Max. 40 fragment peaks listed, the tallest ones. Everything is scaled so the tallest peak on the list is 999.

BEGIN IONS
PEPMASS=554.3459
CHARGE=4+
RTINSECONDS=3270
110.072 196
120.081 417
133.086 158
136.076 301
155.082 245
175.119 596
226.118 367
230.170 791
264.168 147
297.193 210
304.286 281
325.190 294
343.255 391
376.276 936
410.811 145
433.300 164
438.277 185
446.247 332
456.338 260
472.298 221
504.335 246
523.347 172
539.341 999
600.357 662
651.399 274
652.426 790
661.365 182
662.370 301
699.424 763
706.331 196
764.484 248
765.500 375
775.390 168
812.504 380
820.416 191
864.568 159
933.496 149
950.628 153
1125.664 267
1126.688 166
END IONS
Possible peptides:
#1 (+229.16)-IEQVILAEPGAVLLYK(+229.16) - almost certain
Calculated mass: 2213.3441 Da; Share of listed intensity explained: 59%; Cleavages seen: 11 of 15; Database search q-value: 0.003; Protein: Conserved oligomeric Golgi complex subunit 6 (Cog6, Q68FP9); Protein's organism: Rattus norvegicus; Order not fixed by the main ion series: L6-E8, P9-A11
Assigned peaks:
136.076	immonium Y
155.082	int PG
226.118	int PGA
230.170	tag ion
325.190	int PGAV
343.255	b1+
376.276	y1+
472.298	b2+
539.341	y2+
600.357	b3+
652.426	y3+
699.424	b4+
765.500	y4+
812.504	b5+
864.568	y5+
1125.664	b8+

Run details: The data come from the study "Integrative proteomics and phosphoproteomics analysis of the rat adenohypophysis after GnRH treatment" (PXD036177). The sample comes from Rattus norvegicus. Conditions of this sample: material: adenohypophysis; multiplexed conditions: negative control and GnRH (gonadorelin) treated. Proteins were digested with trypsin. MS2 spectra: HCD, acquired on Q Exactive HF.